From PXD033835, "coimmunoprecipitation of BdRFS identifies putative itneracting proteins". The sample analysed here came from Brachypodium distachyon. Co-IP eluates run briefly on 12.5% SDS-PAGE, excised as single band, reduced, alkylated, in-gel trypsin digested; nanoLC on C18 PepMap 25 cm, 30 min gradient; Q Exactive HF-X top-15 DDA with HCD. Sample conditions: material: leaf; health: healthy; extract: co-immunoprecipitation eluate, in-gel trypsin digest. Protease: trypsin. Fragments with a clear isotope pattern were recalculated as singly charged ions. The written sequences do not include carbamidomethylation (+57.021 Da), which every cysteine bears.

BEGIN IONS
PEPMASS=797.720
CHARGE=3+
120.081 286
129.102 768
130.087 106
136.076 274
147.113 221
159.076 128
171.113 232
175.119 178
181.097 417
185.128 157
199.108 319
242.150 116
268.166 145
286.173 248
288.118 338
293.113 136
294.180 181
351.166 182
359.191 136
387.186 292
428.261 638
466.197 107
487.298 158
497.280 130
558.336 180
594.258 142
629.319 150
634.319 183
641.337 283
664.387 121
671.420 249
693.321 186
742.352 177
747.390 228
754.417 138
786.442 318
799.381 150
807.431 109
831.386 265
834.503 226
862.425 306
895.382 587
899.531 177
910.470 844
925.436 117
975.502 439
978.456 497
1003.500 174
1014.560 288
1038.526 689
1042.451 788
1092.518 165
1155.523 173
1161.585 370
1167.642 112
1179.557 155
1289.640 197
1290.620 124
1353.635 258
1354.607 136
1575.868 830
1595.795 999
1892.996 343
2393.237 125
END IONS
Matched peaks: 147.113: y1; 351.166: y3; 466.197: y4; 594.258: y5; 693.321: y6; 895.382: y8; 1042.451: y9; 1353.635: y12; 171.113: b2; 634.319: b6; 910.470: b8; 1038.526: b9; 129.102: y1-18; 130.087: y1-17; 831.386: y8-64; 978.456: y9-64; 1289.640: y12-64; 199.108: b4-17^2; 120.081: immonium F; 136.076: immonium Y
Peptide: LGDKGYYIQPTIFSDVQDGM[Oxidation]K
ID confidence: 0.99
Next best: none
Monoisotopic mass: 2390.1464 Da
Matched intensity: 40%
Cleavages seen: 11 of 20
Protein match: Aldehyde dehydrogenase domain-containing protein (LOC100833155, I1GZ41)
Protein positions: 421-441
Species: Brachypodium distachyon
Residues whose order the peaks leave open: L1-G2, D3-Y6, Y7-I8, P10-I12, S14-D15, G19-M20